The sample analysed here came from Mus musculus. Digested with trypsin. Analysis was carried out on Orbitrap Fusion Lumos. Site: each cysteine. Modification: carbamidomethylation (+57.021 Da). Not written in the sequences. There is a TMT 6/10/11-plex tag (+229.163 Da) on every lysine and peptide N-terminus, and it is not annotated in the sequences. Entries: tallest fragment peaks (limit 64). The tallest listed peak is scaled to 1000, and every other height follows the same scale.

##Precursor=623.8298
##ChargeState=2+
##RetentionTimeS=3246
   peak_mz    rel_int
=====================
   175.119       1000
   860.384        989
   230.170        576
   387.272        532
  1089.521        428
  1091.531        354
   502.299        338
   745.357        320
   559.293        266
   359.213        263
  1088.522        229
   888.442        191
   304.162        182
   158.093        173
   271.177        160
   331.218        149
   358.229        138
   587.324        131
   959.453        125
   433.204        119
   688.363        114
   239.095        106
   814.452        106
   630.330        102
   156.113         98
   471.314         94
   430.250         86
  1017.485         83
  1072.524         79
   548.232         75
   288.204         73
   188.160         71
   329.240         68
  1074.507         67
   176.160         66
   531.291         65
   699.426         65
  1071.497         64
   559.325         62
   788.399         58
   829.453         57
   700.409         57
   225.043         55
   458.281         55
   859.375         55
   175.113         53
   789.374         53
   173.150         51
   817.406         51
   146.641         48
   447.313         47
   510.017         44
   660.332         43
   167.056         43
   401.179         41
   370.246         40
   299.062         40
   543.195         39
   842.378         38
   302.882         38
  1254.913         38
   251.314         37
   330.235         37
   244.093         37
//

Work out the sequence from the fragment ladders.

Precursor neutral mass is 1245.645 Da (m/z 623.8298, charge state 2+).

With water plus a proton (19.018) as the starting point, the y ladder from the C-terminus reads:
y1 175.119: +156.101 = R
y2 288.204: +113.085 = L/I
y3 387.272: +99.068 = V
y4 502.299: +115.027 = D
y? 688.363: +186.064 = maybe W, or A + D, or E + G; order not shown
y? 817.406: +129.043 = E
y? 888.442: +71.036 = A
From the final y ion to the whole peptide (MH+): 358.21 = E with the terminal +229.16

For the b series, read from the N-terminus and start from a proton (1.007):
b1 359.213: +358.206 = E with the terminal +229.16
b2 430.250: +71.037 = A
b3 559.293: +129.043 = E
b4 630.330: +71.037 = A
b5 745.357: +115.027 = D
b6 860.384: +115.027 = D
b7 959.453: +99.069 = V
Delta (MH+ - H2O - last b): 269.19 = maybe L/I + R; order not shown

Peptide matched to the spectrum: EAEADDVLR, computed mass 1245.640 Da. The masses do not tell L from I, so that choice is not read from the ladders.

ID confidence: high, 99%
Fragment assignments: y1-17 = 158.093 | y1 = 175.119 | cleaved tag = 230.170 | y2-17 = 271.177 | y2 = 288.204 | a1 = 331.218 | b1 = 359.213 | y3-17 = 370.246 | y3 = 387.272 | b2 = 430.250 | y4 = 502.299 | b3 = 559.293 | b4 = 630.330 | y6 = 688.363 | b5 = 745.357 | y7 = 817.406 | b6-18 = 842.378 | b6 = 860.384 | y8 = 888.442 | b7 = 959.453